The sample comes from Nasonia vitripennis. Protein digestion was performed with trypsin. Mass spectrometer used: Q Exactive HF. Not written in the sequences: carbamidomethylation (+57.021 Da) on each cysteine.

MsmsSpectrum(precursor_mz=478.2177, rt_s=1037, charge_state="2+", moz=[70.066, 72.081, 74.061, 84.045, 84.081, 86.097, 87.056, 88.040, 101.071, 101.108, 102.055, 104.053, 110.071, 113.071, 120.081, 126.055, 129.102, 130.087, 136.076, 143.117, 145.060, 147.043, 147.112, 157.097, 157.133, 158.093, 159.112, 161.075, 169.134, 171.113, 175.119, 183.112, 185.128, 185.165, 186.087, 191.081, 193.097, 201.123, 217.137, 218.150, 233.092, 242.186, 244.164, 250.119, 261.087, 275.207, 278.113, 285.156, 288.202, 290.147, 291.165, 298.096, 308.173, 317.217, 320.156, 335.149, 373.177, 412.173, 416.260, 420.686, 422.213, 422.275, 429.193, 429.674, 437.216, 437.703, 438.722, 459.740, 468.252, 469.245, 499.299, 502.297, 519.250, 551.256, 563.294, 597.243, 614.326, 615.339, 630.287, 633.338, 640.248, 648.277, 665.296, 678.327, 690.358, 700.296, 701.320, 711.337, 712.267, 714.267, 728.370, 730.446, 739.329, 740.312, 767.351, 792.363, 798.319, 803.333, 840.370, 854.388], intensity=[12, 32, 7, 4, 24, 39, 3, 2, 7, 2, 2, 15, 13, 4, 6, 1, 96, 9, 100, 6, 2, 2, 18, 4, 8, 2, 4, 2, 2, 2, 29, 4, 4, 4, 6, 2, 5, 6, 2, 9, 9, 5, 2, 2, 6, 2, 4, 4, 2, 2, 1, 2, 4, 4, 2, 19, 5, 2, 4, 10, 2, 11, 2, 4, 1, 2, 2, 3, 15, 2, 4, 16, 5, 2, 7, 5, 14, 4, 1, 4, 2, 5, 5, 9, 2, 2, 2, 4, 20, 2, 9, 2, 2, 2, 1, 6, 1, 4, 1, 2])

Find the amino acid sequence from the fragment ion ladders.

Converting the precursor at m/z 478.2177 (2+) to neutral mass gives 954.421 Da.

y ions read from the C-terminal end; the starting point is water plus a proton (19.018):
y1 175.119: +156.101 = R
y2 288.202: +113.083 = L/I
y3 416.260: +128.058 = Q
y4 563.294: +147.034 = M(+15.99)
y5 678.327: +115.033 = D
y6 792.363: +114.036 = N
Interval from the last y ion to the full peptide (MH+): 163.07 = Y

The matched peptide reads YNDM[+15.9949]QIR and has a calculated mass of 954.423 Da. The ladders do not distinguish L from I.

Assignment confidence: very high, 99%
Peak labels: 136.076 is Y immonium, 86.097 is L/I immonium, 175.119 is y1, 104.053 is M immonium, 614.326 is y5-CH4SO, 728.370 is y6-CH4SO, 678.327 is y5, 101.071 is Q immonium, 563.294 is y4, 792.363 is y6, 261.087 is b2-NH3, 416.260 is y3, 499.299 is y4-CH4SO, 84.045 is Q-NH3 immonium, 278.113 is b2, 87.056 is N immonium, 288.202 is y2, 88.040 is D immonium, 158.093 is y1-NH3, 250.119 is a2